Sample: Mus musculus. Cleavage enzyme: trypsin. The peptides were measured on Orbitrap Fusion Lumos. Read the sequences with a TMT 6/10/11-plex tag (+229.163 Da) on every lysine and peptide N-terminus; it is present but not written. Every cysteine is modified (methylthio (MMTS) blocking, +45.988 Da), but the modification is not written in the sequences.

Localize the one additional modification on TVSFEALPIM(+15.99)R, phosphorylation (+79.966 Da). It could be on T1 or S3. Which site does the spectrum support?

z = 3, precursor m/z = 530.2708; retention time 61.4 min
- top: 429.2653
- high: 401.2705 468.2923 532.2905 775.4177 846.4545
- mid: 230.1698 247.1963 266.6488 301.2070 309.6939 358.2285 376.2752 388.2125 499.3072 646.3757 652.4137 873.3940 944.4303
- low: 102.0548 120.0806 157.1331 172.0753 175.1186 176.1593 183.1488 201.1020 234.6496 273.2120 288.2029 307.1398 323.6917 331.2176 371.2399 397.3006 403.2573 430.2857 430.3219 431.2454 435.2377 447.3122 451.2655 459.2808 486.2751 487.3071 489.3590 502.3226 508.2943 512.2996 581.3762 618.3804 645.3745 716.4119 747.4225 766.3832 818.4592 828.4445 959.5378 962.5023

Position of the modification: S3. Written out: TVS(+79.97)FEALPIM(+15.99)R. S3 fits b1 at 331.2176 and b2 at 430.2857; the alternative, T1, fails to.

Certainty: 99%
Fragment matches: y1 (175.12), y3 (435.24), y4 (532.29), y4++ (266.65), y5 (645.37), y6 (716.41), b1 (331.22), b2 (430.29), b5 (873.39), b6 (944.43), y3-CH4SO (371.24), y4-CH4SO (468.29), y4-CH4SO++ (234.65), y5-CH4SO (581.38), y6-CH4SO (652.41), b3-H3PO4 (499.31), b4-H3PO4 (646.38), b5-H3PO4 (775.42), b6-H3PO4 (846.45), b7-H3PO4 (959.54), imm(E) (102.05), imm(F) (120.08), cleaved tag (230.17)